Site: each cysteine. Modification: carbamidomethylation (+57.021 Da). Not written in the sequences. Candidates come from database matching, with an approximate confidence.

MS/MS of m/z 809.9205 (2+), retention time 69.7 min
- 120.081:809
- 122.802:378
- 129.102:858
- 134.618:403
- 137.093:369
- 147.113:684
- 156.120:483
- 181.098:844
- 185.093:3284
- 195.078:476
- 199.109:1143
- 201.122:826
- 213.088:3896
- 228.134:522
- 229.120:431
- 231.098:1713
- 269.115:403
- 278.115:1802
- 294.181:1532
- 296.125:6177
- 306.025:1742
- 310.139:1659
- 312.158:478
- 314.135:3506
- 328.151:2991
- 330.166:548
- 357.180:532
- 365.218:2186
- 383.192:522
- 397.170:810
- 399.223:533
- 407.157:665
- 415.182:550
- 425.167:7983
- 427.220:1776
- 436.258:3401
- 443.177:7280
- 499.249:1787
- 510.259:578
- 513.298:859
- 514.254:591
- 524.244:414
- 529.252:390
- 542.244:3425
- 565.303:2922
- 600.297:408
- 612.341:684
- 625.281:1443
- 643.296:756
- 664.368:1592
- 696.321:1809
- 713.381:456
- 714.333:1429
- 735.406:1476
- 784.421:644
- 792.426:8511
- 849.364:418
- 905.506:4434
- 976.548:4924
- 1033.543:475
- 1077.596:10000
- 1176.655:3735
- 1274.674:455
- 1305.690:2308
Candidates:
* DPTEVTAIGAVEAAFK	almost certain
Formula: C72H115N17O25 | Calculated mass: 1617.8250 Da | Error: +0.9 ppm | Source protein: Pyruvate kinase PKLR (PKLR, P30613) | Residues: 450-465 | Taxon: Homo sapiens
Matched peaks:
147.113	y1
294.181	y2
365.218	y3
436.258	y4
565.303	y5
664.368	y6
735.406	y7
792.426	y8
905.506	y9
976.548	y10
1077.596	y11
1176.655	y12
1305.690	y13
213.088	b2
314.135	b3
443.177	b4
542.244	b5
643.296	b6
714.333	b7
129.102	y1-18
195.078	b2-18
296.125	b3-18
425.167	b4-18
524.244	b5-18
625.281	b6-18
696.321	b7-18
185.093	a2
415.182	a4
514.254	a5
181.098	int PT-18
199.109	int PT
201.122	int VT
228.134	int GAV
229.120	int EV
231.098	int TE
310.139	int PTE-18
312.158	int TEV-18
328.151	int PTE
330.166	int TEV
357.180	int GAVE
427.220	int PTEV
120.081	imm. F

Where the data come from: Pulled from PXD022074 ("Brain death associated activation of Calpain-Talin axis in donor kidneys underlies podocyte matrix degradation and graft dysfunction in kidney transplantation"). Species sampled: Homo sapiens. Experimental condition: run type: fraction series; material: kidney cortex biopsy, pooled; fraction: gel slice 12. The sample was digested using trypsin. The instrument in this experiment was Q Exactive HF.